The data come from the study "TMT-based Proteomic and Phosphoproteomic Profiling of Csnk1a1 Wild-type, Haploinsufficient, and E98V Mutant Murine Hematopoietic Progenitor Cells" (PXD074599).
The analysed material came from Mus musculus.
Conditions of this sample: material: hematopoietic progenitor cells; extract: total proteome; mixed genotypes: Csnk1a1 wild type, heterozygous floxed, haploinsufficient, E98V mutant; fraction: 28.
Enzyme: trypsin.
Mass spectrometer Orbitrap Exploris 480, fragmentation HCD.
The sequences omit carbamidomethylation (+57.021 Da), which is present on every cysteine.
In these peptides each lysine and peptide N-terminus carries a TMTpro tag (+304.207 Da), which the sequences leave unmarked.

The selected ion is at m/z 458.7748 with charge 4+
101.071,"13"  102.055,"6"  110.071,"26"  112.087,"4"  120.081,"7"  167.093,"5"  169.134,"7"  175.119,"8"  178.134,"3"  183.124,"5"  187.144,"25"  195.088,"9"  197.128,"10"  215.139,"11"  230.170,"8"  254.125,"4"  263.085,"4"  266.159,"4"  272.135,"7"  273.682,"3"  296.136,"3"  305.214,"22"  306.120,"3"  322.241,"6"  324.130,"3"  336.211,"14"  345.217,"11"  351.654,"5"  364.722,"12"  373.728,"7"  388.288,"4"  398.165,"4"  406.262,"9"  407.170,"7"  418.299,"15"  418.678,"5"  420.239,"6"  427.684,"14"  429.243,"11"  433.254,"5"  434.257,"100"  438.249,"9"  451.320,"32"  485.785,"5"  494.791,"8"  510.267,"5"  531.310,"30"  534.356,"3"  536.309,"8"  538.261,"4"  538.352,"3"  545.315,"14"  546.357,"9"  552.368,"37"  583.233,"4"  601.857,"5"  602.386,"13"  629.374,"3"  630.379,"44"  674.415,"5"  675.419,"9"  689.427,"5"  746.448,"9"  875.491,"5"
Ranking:
1) EPVITLEGHTK | high
Modified residues: only the fixed ones | Monoisotopic mass: 1831.0700 Da | Error: +0.0 ppm | Share of listed intensity explained: 74% | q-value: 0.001 | From protein: Coronin-1A (Coro1a, O89053) | Residues: 122-132 | Protein's organism: Mus musculus | Residues whose order the peaks leave open: none
Matched peaks:
ion	m/z
b(1)	434.257
b(3)	630.379
y(2)	552.368
y(1)	451.320
b(2)	531.310
immonium H	110.071
internal-IT-CO	187.144
cleaved tag	305.214
y(3)-H2O++	336.211
y(7)++	545.315
a(3)	602.386
y(4)-H2O++	364.722
internal-IT	215.139
y(5)-H2O++	429.243
y(3)++	345.217
internal-PV	197.128
y(4)	746.448
a(1)	406.262
internal-GH	195.088
y(5)++	438.249
y(7)-H2O++	536.309
y(6)++	494.791
internal-PV-CO	169.134
y(4)++	373.728
immonium E	102.055
y(3)	689.427
y(5)	875.491
y(6)-H2O++	485.785
internal-GH-CO	167.093
y(8)++	601.857
internal-EGH	324.130
internal-GHT	296.136
internal-EGH-H2O	306.120
y(2)-H2O	534.356